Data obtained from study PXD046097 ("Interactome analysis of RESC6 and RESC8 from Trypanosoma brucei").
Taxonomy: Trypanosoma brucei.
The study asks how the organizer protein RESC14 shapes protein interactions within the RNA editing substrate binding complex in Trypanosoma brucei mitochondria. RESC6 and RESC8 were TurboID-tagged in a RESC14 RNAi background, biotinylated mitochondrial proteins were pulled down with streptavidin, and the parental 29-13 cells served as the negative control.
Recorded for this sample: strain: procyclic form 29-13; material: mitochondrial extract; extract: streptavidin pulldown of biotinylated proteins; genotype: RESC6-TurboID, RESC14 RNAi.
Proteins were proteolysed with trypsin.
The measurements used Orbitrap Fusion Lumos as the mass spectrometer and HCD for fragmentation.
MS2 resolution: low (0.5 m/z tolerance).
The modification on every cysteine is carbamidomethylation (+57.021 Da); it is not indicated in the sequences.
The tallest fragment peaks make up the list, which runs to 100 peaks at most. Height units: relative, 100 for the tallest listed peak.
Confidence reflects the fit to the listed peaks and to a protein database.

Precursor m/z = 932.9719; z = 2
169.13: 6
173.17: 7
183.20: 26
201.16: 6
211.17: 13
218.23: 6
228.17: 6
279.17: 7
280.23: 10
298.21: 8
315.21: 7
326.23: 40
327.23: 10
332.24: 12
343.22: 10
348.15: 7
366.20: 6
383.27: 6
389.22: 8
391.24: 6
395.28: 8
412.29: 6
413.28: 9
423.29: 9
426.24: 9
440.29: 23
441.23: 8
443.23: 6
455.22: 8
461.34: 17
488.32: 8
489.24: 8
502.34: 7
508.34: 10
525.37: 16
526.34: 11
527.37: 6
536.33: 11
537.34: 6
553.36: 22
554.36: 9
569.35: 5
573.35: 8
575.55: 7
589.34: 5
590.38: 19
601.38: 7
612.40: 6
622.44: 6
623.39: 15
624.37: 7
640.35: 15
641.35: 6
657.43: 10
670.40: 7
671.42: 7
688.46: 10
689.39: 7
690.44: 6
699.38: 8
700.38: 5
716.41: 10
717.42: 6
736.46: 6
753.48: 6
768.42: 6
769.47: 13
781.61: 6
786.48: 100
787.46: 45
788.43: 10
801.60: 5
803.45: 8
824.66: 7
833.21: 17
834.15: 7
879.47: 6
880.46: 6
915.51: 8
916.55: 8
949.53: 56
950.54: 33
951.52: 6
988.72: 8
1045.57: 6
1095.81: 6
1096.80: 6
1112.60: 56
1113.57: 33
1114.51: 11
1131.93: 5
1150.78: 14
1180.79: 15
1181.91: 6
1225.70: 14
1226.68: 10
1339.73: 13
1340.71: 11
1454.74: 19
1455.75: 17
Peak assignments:
* 218.23 = y2
* 332.24 = y3
* 461.34 = y4
* 590.38 = y5
* 689.39 = y6
* 786.48 = y7
* 949.53 = y8
* 1112.60 = y9
* 1225.70 = y10
* 1339.73 = y11
* 670.40 = y11 2+
* 1454.74 = y12
* 833.21 = y14 2+
* 298.21 = b3
* 526.34 = b5
* 640.35 = b6
* 753.48 = b7
* 916.55 = b8
* 315.21 = y3-NH3
* 443.23 = y4-H2O
* 573.35 = y5-NH3
* 768.42 = y7-H2O
* 769.47 = y7-NH3
* 183.20 = b2-H2O
* 280.23 = b3-H2O
* 508.34 = b5-H2O
* 622.44 = b6-H2O
* 623.39 = b6-NH3
* 736.46 = b7-NH3
* 173.17 = a2
* 383.27 = a4
* 612.40 = a6
* 624.37 = b6-NH3 isotope
* 641.35 = b6 isotope
* 787.46 = y7 isotope
* 950.54 = y8 isotope
* 1113.57 = y9 isotope
* 1226.68 = y10 isotope
* 1340.71 = y11 isotope
* 1455.75 = y12 isotope
Peptide matches:
- LSPLDNLYYPVEENAK - 0.99
PTMs: none | Error: +2.0 ppm | Matched intensity: 56% | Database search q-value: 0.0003 | Organism: Trypanosoma brucei | Order not shown by the fragments: L1-S2, A15-K16